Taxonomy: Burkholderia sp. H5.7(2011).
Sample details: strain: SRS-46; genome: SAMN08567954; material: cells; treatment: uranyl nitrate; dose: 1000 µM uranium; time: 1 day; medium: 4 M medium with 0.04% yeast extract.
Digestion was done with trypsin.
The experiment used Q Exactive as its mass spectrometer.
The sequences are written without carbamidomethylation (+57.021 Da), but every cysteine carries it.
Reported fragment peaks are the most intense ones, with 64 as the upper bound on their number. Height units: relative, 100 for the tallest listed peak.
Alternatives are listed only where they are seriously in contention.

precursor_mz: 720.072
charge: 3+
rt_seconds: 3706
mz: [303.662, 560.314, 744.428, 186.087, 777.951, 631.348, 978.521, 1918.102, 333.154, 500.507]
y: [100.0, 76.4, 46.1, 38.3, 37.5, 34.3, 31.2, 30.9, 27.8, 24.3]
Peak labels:
b2: 186.087
b3: 333.154
y5: 560.314
y6: 631.348
y7: 744.428
y15 2+: 777.951
y9: 978.521
Best hit: ANFLASPPLVVAYAIAGNITR - good
Molecular formula: C100H160N26O27
Monoisotopic mass: 2157.1946 Da
Intensity explained: 65%
Backbone bonds with an ion: 7 of 20
Observed mass: 2157.194 Da